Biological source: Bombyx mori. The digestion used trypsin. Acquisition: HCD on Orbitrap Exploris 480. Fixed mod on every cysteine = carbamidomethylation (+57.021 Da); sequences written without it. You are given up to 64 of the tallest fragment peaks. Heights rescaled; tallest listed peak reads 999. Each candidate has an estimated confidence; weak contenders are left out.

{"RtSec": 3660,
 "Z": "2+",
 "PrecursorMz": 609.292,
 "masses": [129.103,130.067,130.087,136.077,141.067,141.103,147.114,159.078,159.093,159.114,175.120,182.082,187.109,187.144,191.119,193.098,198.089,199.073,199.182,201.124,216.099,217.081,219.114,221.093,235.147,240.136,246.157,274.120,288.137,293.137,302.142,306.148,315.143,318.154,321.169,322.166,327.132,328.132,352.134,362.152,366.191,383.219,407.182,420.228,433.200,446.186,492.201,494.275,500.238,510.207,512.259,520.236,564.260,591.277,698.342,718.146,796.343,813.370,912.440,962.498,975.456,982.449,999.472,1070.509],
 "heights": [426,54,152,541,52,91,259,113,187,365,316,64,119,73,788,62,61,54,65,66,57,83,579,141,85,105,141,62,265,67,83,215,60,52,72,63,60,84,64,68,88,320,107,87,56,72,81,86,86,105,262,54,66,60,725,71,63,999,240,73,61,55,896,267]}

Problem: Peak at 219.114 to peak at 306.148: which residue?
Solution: The spacing comes out at 87.034. That corresponds to serine (S), residue mass 87.032.

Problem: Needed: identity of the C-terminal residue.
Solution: Arginine, symbol R.

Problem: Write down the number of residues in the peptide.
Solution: Its length is 10 residues.

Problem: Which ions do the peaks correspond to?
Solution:
175.120,y1
246.157,y2
383.219,y3
512.259,y4
698.342,y5
813.370,y6
912.440,y7
999.472,y8
500.238,y8(2+)
1070.509,y9
219.114,b2
306.148,b3
366.191,y3-NH3
796.343,y6-NH3
982.449,y8-NH3
288.137,b3-H2O
191.119,a2
141.067,internal AS-H2O
159.078,internal AS
159.114,internal SV-CO
187.109,internal SV
159.093,Imm-W

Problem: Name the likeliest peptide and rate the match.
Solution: FASVDWEHAR 0.99

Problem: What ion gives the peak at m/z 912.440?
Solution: The ion y7 gives the peak at m/z 912.440; it corresponds to the last 7 residues (VDWEHAR), charge 1+.

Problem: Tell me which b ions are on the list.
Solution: b2 and b3.

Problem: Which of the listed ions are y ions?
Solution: y1, y2, y3, y4, y5, y6, y7, y8 and y9.

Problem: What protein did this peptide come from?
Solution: CHK kinase-like domain-containing protein (A0A8R2M3F3), residues 130 to 139; number of other genes with the same peptide: 1.